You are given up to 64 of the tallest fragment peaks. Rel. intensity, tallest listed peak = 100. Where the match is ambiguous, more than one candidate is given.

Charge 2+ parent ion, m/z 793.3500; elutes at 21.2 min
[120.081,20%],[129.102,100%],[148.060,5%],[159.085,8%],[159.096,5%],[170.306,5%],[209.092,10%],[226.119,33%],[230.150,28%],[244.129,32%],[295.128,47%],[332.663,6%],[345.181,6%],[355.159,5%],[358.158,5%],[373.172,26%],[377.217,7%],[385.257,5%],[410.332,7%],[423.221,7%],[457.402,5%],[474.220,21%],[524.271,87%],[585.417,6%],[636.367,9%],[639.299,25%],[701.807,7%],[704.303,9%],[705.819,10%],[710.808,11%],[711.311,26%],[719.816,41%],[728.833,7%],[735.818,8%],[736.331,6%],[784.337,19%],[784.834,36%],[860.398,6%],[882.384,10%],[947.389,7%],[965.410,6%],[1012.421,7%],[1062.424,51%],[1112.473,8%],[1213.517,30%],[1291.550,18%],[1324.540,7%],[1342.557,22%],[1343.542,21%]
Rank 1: DKETTENEN[+0.9840]TKFE
Confidence: very strong
Elemental formula: C65H100N16O30 | Calculated mass: 1584.6791 Da | Cleavages seen: 9 of 12 | Taxon: Homo sapiens | Measured neutral mass: 1584.685 Da | Order taken from the database: D1-K2, T5-E6, N7-E8
Interpreted peaks:
148.060 → y1+ +E
295.128 → y2+ +F
423.221 → y3+ +K
524.271 → y4+ +T
639.299 → y5+ +N[+0.9840]
882.384 → y7+ +NE
1112.473 → y9+ +TE
1213.517 → y10+ +T
1342.557 → y11+ +E
244.129 → b2+ +DK
373.172 → b3+ +E
474.220 → b4+ +T
704.303 → b6+ +TE
947.389 → b8+ +NE
1062.424 → b9+ +N[+0.9840]
1291.550 → b11+ +TK
719.816 → b12++ +F
1324.540 → y11-H2O+
226.119 → b2-H2O+
355.159 → b3-H2O+
710.808 → b12-H2O++
711.311 → b12-NH3++
345.181 → a3+
784.337 → p-H2O++
784.834 → p-NH3++
230.150 → TK internal
377.217 → TKF internal
120.081 → imm. F

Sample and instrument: The sample was sourced from Homo sapiens. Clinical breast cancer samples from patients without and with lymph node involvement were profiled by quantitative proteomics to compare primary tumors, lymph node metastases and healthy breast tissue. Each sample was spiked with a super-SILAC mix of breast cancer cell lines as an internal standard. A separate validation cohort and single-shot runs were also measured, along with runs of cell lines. Note that fragmentation was by HCD.